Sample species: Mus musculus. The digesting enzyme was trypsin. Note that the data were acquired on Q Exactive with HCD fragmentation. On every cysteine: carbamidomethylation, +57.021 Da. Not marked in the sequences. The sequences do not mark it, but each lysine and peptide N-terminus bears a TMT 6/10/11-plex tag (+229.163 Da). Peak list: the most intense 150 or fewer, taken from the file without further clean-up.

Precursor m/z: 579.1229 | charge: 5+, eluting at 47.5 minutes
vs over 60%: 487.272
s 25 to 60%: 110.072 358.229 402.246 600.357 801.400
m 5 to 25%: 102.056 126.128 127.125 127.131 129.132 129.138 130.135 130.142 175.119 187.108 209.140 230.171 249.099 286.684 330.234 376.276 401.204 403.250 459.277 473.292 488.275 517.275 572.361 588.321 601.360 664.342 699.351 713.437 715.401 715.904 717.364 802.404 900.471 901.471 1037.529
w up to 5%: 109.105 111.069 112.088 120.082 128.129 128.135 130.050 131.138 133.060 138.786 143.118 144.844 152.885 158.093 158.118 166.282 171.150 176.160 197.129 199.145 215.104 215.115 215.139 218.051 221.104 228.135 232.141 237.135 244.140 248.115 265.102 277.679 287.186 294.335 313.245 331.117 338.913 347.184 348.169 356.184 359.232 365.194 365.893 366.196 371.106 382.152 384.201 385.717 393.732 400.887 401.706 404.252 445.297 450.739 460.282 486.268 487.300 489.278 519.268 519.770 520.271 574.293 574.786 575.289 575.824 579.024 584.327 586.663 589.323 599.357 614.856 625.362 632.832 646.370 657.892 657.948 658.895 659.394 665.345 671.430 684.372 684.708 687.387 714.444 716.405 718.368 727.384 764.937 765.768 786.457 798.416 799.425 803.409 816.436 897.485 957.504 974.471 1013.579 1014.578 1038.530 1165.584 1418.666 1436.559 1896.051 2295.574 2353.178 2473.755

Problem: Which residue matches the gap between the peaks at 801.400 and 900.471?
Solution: The match is valine (V): gap 99.071, residue mass 99.068.

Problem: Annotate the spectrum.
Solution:
175.119  y1 +R
232.141  y2 +G
402.246  y4 +GL
517.275  y5 +D
664.342  y6 +F
801.400  y7 +H
401.204  y7^2
900.471  y8 +V
450.739  y8^2
1037.529  y9 +H
519.268  y9^2
1165.584  y10 +Q
632.832  y11^2 +V
358.229  b1 +Q
487.272  b2 +E
600.357  b3 +I
713.437  b4 +L
957.504  b6 +EN[+0.9840]
657.892  b7^2 +K
715.401  b8^2 +D
764.937  b9^2 +V
158.093  y1-NH3
215.115  y2-NH3
574.293  y10-H2O^2
574.786  y10-NH3^2
330.234  a1
459.277  a2
572.361  a3
171.150  internal-VV-CO
187.108  internal-DV-CO
199.145  internal-VV
209.140  internal-HV-CO
215.104  internal-DV
228.135  internal-VQ
237.135  internal-HV
365.194  internal-VQH
384.201  internal-VHF
445.297  internal-N[+0.9840]K-CO
473.292  internal-N[+0.9840]K
588.321  internal-N[+0.9840]KD
671.430  internal-KDVV
687.387  internal-N[+0.9840]KDV
717.364  internal-EN[+0.9840]KD
102.056  imm. E
110.072  imm. H
112.088  imm. R-NH3
120.082  imm. F
230.171  whole tag
126.128  tag reporter
127.125  tag reporter
127.131  tag reporter
128.129  tag reporter
128.135  tag reporter
129.132  tag reporter
129.138  tag reporter
130.135  tag reporter
130.142  tag reporter
131.138  tag reporter
359.232  b1 M+1
366.196  internal-VQH M+1
401.706  y7^2 M+1
403.250  y4 M+1
404.252  y4 M+2
460.282  a2 M+1
488.275  b2 M+1
489.278  b2 M+2
519.770  y9^2 M+1
520.271  y9^2 M+2
575.289  y10-NH3^2 M+1
589.323  internal-N[+0.9840]KD M+1
601.360  b3 M+1
665.345  y6 M+1
714.444  b4 M+1
715.904  b8^2 M+1
716.405  b8^2 M+2
718.368  internal-EN[+0.9840]KD M+1
802.404  y7 M+1
803.409  y7 M+2
901.471  y8 M+1
1038.530  y9 M+1

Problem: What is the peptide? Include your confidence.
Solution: QEILEN[+0.9840]KDVVVQHVHFDGLGR (95%)

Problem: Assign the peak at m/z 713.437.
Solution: The peak at m/z 713.437 is b4: the first 4 residues (QEIL), charge 1+.

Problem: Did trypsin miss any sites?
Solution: Total missed: 1 (after K7).

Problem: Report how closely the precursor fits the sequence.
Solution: The m/z should be 579.1214 in theory, so the error is +2.6 ppm.